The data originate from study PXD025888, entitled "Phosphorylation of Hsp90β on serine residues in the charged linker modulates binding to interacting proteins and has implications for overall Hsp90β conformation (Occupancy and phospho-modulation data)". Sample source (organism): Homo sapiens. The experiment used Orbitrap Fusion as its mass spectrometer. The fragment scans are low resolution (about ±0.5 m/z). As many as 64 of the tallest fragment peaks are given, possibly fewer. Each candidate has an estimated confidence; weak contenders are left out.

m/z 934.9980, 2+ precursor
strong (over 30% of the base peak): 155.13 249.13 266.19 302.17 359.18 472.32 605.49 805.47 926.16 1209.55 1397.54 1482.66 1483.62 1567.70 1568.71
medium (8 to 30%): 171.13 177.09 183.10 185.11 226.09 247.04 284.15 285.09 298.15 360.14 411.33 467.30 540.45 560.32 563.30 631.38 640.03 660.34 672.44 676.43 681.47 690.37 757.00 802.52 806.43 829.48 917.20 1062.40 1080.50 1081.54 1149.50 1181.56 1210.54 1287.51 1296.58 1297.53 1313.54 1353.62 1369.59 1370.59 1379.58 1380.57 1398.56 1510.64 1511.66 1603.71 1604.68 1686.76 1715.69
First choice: VR(+10.01)PAELEQFESTIGFK(+8.01) (0.99)
Mods: a heavy SILAC label on R2 and a heavy SILAC label on K16
Molecular formula: C72[13C]12H131N15[15N]6O26
Error: +0.8 ppm
Matched intensity: 66%
Bonds covered: 12 of 15
Observed mass: 1867.981 Da
Order not shown by the fragments: V1-R2, P3-E5
Matched peaks: 155.13 y1; 302.17 y2; 359.18 y3; 472.32 y4; 660.34 y6; 1603.71 y14; 802.52 y14²⁺; 266.19 b2; 563.30 b5; 676.43 b6; 805.47 b7; 467.30 b8²⁺; 1080.50 b9; 1209.55 b10; 605.49 b10²⁺; 1296.58 b11; 1397.54 b12; 1510.64 b13; 1567.70 b14; 284.15 y2-H2O; 249.13 b2-NH3; 1379.58 b12-H2O; 1181.56 a10; 926.16 prec-H2O²⁺; 360.14 y3 M+1; 806.43 b7 M+1; 1081.54 b9 M+1; 1210.54 b10 M+1; 1297.53 b11 M+1; 1380.57 b12-H2O M+1; 1398.56 b12 M+1; 1511.66 b13 M+1; 1568.71 b14 M+1; 1604.68 y14 M+1